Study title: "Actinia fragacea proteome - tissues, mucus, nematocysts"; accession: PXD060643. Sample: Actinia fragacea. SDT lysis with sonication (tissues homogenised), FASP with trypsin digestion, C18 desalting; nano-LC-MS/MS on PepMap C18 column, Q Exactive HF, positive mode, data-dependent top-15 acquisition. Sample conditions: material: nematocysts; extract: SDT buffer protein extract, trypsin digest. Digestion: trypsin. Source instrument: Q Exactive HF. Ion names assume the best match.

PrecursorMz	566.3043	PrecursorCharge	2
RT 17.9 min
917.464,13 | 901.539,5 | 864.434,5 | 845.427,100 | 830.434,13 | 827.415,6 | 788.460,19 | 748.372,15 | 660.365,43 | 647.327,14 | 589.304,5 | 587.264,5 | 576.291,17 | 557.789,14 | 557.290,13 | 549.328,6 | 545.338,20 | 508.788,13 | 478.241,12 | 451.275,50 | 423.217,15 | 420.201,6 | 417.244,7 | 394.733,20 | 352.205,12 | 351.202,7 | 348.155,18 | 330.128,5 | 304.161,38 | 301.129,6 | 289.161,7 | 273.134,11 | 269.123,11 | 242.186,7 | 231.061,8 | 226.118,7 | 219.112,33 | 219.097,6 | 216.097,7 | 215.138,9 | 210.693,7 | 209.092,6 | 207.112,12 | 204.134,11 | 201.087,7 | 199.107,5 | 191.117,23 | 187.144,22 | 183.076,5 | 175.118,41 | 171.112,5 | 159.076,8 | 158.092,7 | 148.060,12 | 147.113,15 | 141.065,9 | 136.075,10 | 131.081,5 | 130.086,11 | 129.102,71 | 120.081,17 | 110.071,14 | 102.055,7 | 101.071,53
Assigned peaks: [(175.118, "y1 +R"), (304.161, "y2 +E"), (417.244, "y3 +L"), (545.338, "y4 +K"), (660.365, "y5 +D"), (788.460, "y6 +K"), (394.733, "y6++"), (901.539, "y7 +L"), (451.275, "y7++"), (508.788, "y8++ +D"), (231.061, "b2 +DD"), (587.264, "b5 +LKD"), (158.092, "y1-NH3"), (557.789, "precursor-NH3++"), (102.055, "Imm-E")]
Hits:
#1 DDLKDKLER (prob. 99%)
Mods: none
Mass error: +0.8 ppm
Intensity explained: 29%
Backbone bonds with an ion: 8 of 8
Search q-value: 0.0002
Protein match: Major antigen-like (LOC116302485, A0A6P8ILG1)
Position in protein: 265-273
Measured neutral mass: 1130.594 Da
Residues the ladder does not order: none